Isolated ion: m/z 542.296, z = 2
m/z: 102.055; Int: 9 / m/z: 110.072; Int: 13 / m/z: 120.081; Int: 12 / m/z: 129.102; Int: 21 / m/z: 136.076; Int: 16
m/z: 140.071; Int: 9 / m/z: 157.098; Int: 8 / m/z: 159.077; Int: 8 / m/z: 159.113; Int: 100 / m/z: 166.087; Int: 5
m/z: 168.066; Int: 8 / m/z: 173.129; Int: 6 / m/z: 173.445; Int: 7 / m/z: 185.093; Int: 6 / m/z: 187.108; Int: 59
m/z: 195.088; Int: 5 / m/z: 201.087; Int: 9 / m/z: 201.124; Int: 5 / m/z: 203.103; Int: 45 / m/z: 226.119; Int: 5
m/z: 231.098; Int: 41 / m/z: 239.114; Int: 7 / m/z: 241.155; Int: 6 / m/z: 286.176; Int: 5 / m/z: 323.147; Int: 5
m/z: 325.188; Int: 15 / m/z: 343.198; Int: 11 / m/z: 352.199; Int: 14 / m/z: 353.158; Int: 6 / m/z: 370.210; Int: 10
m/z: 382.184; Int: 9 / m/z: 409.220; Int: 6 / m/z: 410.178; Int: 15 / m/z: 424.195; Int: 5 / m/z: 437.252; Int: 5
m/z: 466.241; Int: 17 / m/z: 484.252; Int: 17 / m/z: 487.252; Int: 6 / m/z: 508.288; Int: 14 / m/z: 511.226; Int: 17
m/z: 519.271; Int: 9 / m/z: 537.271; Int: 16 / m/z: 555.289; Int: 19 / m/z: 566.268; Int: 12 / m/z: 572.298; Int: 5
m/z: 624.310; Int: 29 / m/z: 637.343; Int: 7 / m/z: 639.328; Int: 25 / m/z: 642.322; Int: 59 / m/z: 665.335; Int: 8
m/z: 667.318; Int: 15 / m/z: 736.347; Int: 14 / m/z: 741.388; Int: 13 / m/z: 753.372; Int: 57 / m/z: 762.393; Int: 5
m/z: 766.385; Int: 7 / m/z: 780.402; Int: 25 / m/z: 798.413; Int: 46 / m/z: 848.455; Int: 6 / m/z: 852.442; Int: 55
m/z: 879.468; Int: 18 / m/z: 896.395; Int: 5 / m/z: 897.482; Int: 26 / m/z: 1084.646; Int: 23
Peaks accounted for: 370.210 -> y3, 484.252 -> y5, 555.289 -> y6, 642.322 -> y7, 741.388 -> y8, 798.413 -> y9, 897.482 -> y10, 187.108 -> b2, 286.176 -> b3, 343.198 -> b4, 352.199 -> y3-18, 409.220 -> y4-18, 466.241 -> y5-18, 624.310 -> y7-18, 780.402 -> y9-18, 879.468 -> y10-18, 325.188 -> b4-18, 159.113 -> a2, 129.102 -> int(VG-28), 157.098 -> int(VG), 159.077 -> int(SA), 195.088 -> int(GH), 239.114 -> int(HT), 323.147 -> int(AGGH), 353.158 -> int(GGHT), 110.072 -> H immonium
Proposed peptide: SVVGVSAGGHTL
Confidence in the match: 99%
PTMs: none | Formula: C46H78N14O16 | Theoretical neutral mass: 1082.5720 Da | Cleavages seen: 7 of 11 | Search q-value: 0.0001 | Source protein: Transcription factor E3 (TFE3, P19532) | Location: 153-164 | Observed mass: 1082.577 Da | Residues whose order the peaks leave open: S1-V2, H10-L12
Another precursor seems to contribute: TEVNMARVY, charge 2, m/z 541.77; its peaks: 231.098 -> b2, 437.252 -> y3, 508.288 -> y4, 639.328 -> y5, 753.372 -> y6, 852.442 -> y7

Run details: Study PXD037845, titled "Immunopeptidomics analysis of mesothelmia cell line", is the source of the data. Species: Homo sapiens. No digest: the peptides were measured without adding a protease. Instrument: Orbitrap Fusion.